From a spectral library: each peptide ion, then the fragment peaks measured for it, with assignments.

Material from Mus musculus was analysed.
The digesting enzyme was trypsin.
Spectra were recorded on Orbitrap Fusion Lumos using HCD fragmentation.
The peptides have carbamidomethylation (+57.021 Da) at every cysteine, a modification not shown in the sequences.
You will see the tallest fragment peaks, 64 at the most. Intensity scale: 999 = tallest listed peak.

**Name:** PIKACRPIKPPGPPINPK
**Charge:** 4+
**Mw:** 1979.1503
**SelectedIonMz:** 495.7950
#Product m/z,Relative intensity,annotation
175.118,103,
183.149,742,a2+
211.144,172,b2+
244.165,297,y2+
253.166,232,
270.192,158,
283.177,110,
334.727,110,
338.183,631,
364.732,116,
380.229,105,internal KPPG
387.901,205,b10+++
401.233,131,
410.242,136,y8++
439.262,115,b12+++
447.250,632,
453.209,231,
458.767,654,y9++
471.611,149,b13+++
474.264,104,
476.281,137,
487.269,145,
500.228,147,
518.239,354,
532.823,171,b9++
533.002,148,
545.302,392,
547.982,233,y15+++
552.277,304,
553.289,131,b5-NH3+
568.344,385,y5+
579.673,154,b16+++
580.339,128,
590.678,999,y16+++
601.842,137,
608.344,108,
611.327,569,
613.314,129,
614.305,162,
628.370,489,y17+++
629.041,478,
631.321,485,
633.323,113,
658.387,449,b12++
665.398,327,y6+
667.303,237,
707.413,124,
722.415,270,y7+
726.411,164,b6+
729.427,199,
730.401,158,
754.333,885,
763.934,207,
796.442,241,
801.454,368,
819.471,352,y8+
822.463,126,
827.485,162,
853.404,230,
854.497,289,
893.494,361,
916.525,242,y9+
967.591,233,
968.582,109,
Conf.: secure, 99%

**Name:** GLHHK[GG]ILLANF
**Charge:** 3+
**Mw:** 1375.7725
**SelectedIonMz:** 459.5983
#Product m/z,Relative intensity,annotation
120.081,999,imm F
129.102,152,
136.076,93,
143.118,56,a2+
157.133,47,
159.113,59,
166.086,312,y1+
169.134,206,
175.119,77,
185.128,56,
187.108,61,
189.102,49,
199.180,108,
217.099,64,
217.136,222,
227.176,108,
242.186,57,
245.092,58,
246.075,61,
288.134,83,
300.138,48,
308.172,73,b3+
327.870,45,
358.222,71,
372.219,61,
378.219,47,
386.732,187,
390.209,70,
400.729,181,b6++
414.763,63,
417.224,92,
417.718,46,
420.762,59,
422.249,53,
428.760,76,
434.760,115,
436.249,62,
443.272,194,
445.231,56,b4+
457.273,458,b7++
462.255,58,
470.277,86,
470.771,52,
473.757,68,
475.240,58,
478.792,64,
491.300,51,
492.791,86,
499.816,126,
513.812,269,b8++
549.332,91,b9++
566.805,210,
576.286,164,
606.844,45,
632.329,81,
649.351,76,
687.361,92,b5+
705.330,260,
743.421,68,
800.452,169,b6+
833.420,176,
913.535,138,b7+
914.527,72,
946.502,107,
Conf.: secure, 99%

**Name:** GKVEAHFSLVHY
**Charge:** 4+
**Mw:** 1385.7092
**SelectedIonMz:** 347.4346
#Product m/z,Relative intensity,annotation
121.084,49,
129.102,999,
129.113,39,
136.075,104,imm Y
138.066,46,
141.102,53,
143.094,58,
156.077,92,
164.118,61,
165.054,43,
166.061,366,
169.097,90,b2-NH3+
181.108,73,
182.081,49,y1+
186.124,374,b2+
190.124,64,
192.076,56,
201.123,65,
202.107,46,
209.103,175,
209.139,182,
220.107,321,
237.134,897,
255.144,43,
267.182,120,b3-H2O+
273.134,107,
285.137,85,
285.190,120,b3+
288.665,43,
292.139,48,
297.671,223,
301.129,234,y2-H2O+
311.668,230,b6++
319.139,888,y2+
319.182,51,
324.146,42,
338.146,119,internal EAH
350.220,39,internal LVH
356.171,59,internal AHF
371.204,97,
372.168,45,internal HFS
385.204,51,b7++
400.199,53,y3-H2O+
409.218,101,
418.209,453,y3+
428.720,54,b8++
437.215,119,internal VEAH
439.210,41,
443.206,57,internal AHFS
467.201,46,
485.271,87,b5+
536.224,60,
554.235,123,
556.291,52,
572.247,84,
584.296,71,
594.333,93,a6+
604.319,76,b6-H2O+
622.327,489,b6+
649.305,45,
653.301,113,
667.319,44,
671.310,154,
766.390,54,
Conf.: secure, 99%